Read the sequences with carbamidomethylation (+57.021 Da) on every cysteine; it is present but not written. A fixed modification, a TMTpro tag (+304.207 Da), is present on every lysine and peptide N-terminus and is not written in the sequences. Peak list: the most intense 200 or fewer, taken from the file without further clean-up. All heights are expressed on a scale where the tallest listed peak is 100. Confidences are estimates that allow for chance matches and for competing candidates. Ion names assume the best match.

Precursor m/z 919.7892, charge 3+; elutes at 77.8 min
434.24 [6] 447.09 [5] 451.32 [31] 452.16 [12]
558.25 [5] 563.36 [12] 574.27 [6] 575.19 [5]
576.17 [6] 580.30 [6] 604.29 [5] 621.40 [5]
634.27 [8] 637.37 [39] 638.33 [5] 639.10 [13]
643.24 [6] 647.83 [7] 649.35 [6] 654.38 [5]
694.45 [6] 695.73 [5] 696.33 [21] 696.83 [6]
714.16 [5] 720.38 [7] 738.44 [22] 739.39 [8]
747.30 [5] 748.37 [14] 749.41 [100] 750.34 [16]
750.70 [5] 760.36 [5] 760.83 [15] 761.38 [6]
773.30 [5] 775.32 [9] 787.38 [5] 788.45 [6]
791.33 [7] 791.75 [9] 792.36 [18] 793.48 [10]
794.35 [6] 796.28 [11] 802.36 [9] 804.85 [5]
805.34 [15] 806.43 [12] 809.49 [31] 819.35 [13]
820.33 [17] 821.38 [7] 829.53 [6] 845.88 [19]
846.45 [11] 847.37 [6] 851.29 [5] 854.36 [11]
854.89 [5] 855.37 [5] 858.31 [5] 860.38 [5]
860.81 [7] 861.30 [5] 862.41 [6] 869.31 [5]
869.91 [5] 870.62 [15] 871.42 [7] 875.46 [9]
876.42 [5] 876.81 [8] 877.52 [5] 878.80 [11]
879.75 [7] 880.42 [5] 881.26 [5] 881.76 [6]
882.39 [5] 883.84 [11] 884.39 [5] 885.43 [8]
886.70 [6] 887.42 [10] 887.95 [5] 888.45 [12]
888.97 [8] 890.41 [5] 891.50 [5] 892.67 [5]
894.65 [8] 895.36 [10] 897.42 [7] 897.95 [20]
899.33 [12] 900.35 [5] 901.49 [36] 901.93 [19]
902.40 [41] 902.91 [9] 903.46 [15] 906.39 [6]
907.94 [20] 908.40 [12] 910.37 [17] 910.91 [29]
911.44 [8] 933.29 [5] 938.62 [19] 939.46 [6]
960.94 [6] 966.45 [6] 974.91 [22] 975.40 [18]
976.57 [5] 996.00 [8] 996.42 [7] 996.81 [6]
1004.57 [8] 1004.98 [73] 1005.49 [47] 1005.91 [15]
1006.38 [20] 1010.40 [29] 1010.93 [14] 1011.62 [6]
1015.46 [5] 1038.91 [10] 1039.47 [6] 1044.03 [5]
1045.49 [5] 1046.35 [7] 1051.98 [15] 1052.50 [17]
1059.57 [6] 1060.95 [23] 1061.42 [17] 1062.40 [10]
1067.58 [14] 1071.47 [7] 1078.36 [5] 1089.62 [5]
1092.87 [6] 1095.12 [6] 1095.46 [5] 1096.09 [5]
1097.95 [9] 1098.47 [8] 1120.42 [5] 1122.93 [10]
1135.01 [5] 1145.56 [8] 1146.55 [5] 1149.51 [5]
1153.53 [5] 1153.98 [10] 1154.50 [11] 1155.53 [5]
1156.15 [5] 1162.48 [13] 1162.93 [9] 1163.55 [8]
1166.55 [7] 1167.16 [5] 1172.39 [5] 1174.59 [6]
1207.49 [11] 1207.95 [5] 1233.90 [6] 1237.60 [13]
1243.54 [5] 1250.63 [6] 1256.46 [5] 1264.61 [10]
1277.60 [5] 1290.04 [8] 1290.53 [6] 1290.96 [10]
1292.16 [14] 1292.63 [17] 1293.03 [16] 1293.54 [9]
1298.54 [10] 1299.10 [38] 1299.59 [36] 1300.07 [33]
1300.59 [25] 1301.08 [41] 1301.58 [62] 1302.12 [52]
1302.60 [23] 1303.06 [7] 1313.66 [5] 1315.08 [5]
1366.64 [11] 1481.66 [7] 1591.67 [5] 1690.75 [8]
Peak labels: 451.32 [y(1)], 452.16 [y(1)+i], 563.36 [b(2)], 634.27 [b(3)], 637.37 [y(2)], 638.33 [y(2)+i], 639.10 [b(8)^2], 696.33 [b(9)^2], 738.44 [y(3)], 739.39 [y(3)+i], 749.41 [b(4)], 750.34 [b(4)+i], 760.83 [b(10)^2], 792.36 [a(5) or y(4)-NH3], 796.28 [b(11)^2], 802.36 [b(5)-H2O], 809.49 [y(4)], 819.35 [y(11)^2], 820.33 [b(5)], 821.38 [b(5)+i], 845.88 [b(12)^2], 901.49 [b(13)-H2O^2], 910.91 [b(13)^2], 938.62 [y(5)], 939.46 [y(5)+i], 974.91 [b(14)^2], 1004.98 [y(14)^2], 1010.40 [b(15)^2], 1051.98 [b(16)-H2O^2], 1060.95 [b(16)^2], 1067.58 [y(6)], 1097.95 [y(16)^2], 1120.42 [b(7)], 1153.98 [b(17)^2], 1162.48 [y(17)^2], 1166.55 [y(7)], 1237.60 [y(8)], 1366.64 [y(9)], 1481.66 [y(10)], 1591.67 [b(11)], 1690.75 [b(12)]
Proposed sequence: EEADAWNRDEAVEEATWK - almost certain
Modified residues: only the fixed ones | Molecular formula: C108[13C]14H183N27[15N]4O41 | Calculated monoisotopic mass: 2756.3539 Da | Precursor error: -2.9 ppm | Intensity explained: 33% | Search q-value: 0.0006 | From protein: Nuclear GTPase SLIP-GC (NUGGC, Q68CJ6) | Location: 182-199 | Species: Homo sapiens | Observed mass: 2756.346 Da

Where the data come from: The sample originates from Homo sapiens. Conditions of this sample: strain: Ramos; material: cells; extract: streptavidin enrichment of probe-labelled proteins (protein-directed ABPP); method: TMT multiplex, MS3, Orbitrap; multiplexed conditions: DMSO or competitors FWG-1A, FWG-1B, FWG-2A, FWG-2B (50 µM, 3 h) followed by alkyne probes FWG-3A, FWG-3B, FWG-4A, FWG-4B (10 µM, 1 h); fraction: 04. The protein sample was treated with trypsin for digestion. Fragmentation | CID. Fragment masses are of low resolution, good to about 0.5 m/z.